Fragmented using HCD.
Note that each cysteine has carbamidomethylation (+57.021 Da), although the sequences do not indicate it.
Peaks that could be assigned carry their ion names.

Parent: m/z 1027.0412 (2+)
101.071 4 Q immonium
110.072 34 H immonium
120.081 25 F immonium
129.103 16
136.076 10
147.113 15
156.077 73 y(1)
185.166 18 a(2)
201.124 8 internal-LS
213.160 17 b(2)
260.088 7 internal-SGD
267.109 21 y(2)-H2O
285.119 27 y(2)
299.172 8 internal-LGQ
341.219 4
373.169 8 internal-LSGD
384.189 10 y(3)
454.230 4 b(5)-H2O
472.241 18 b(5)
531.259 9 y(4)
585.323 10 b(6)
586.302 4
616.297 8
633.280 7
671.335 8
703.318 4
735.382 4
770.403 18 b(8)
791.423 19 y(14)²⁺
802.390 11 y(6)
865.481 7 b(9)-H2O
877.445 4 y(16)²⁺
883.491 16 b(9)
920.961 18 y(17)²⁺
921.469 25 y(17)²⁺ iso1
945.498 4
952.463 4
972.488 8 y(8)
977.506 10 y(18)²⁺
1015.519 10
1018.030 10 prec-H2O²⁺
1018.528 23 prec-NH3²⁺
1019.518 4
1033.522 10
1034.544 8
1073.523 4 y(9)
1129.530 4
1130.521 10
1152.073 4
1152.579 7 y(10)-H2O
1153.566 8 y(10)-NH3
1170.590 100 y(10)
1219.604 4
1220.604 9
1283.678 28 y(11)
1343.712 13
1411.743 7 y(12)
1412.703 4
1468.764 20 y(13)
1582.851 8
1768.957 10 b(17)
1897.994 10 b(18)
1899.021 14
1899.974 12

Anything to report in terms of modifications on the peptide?
No reportable modification.

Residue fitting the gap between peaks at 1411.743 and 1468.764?
gap=57.021; residue=glycine (G); residue mass=57.021

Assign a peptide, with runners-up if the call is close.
{"VLSGDLGQLPTGIRDFVEH": "near certain, 99%"}

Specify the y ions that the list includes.
y1, y2, y3, y4, y6, y8, y9, y10, y11, y12, y13, y14, y16, y17 and y18.

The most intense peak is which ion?
The ion y(10) gives the peak at m/z 1170.590; it corresponds to the last 10 residues (PTGIRDFVEH), charge 1+.

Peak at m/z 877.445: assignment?
The m/z 877.445 peak is y(16)²⁺, meaning the last 16 residues (GDLGQLPTGIRDFVEH), charge 2+.